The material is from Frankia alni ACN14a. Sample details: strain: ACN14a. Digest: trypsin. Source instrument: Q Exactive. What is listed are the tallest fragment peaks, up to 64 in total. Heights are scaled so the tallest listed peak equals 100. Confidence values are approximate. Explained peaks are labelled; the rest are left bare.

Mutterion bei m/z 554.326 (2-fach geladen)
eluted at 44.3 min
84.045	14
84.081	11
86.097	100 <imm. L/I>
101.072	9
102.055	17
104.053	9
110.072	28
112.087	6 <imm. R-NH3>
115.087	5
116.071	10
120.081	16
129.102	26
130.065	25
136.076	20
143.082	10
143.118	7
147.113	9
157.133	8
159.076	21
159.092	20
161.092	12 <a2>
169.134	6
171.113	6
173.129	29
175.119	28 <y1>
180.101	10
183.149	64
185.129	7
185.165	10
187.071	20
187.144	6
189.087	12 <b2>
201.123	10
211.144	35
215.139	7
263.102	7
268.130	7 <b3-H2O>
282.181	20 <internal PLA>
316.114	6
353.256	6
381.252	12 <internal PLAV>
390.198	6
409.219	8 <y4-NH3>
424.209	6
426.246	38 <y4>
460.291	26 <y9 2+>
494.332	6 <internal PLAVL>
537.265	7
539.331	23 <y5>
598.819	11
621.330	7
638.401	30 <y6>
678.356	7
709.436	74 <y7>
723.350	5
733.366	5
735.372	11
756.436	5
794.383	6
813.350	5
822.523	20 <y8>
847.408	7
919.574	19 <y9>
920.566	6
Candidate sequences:
- STPLAVLPGPR, probability 90%
Formula: C50H86N14O14; Share of listed intensity explained: 43%; Source protein: Novel STAND NTPase 1 domain-containing protein (FRAAL1339, Q0RR24); Neutral mass: 1106.637 Da; Stretches of unproven order: S1-T2, P8-P10